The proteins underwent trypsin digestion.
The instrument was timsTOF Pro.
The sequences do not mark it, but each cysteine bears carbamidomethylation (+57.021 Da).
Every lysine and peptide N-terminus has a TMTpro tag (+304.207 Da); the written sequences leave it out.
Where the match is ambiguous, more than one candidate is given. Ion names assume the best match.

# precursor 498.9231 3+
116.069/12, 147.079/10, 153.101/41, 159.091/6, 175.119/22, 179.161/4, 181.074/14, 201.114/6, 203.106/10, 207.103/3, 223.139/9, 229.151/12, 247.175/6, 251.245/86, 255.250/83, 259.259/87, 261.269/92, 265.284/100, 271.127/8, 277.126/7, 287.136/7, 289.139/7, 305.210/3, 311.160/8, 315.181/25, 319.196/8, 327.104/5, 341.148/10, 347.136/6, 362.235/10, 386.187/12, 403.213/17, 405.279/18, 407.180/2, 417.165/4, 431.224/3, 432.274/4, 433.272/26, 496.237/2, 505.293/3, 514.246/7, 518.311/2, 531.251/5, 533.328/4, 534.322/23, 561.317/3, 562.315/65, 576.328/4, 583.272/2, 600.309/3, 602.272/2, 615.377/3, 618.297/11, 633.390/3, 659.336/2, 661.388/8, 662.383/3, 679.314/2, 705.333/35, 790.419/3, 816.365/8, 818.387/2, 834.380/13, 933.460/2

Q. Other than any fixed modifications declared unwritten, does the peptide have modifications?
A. No modification to report.

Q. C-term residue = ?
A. The residue is arginine (R).

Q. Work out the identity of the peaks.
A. 175.119 (y1), 403.213 (y3), 618.297 (y5), 705.333 (y6), 834.380 (y7), 933.460 (y8), 362.235 (b1), 433.272 (b2), 562.315 (b3), 661.388 (b4), 790.419 (b5), 386.187 (y3-NH3), 514.246 (y4-NH3), 816.365 (y7-H2O), 405.279 (a2), 534.322 (a3), 633.390 (a4)

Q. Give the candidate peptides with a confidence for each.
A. GAEVESSQPMR - 99%

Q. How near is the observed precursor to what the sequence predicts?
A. That is an error of +0.4 ppm, since the calculated m/z is 498.9229.

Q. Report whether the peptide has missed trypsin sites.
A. There are none.

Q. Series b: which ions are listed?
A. b1, b2, b3, b4 and b5.

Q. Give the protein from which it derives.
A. Cation-independent mannose-6-phosphate receptor (Igf2r, A0A8C2MX50), residues 2426 to 2436.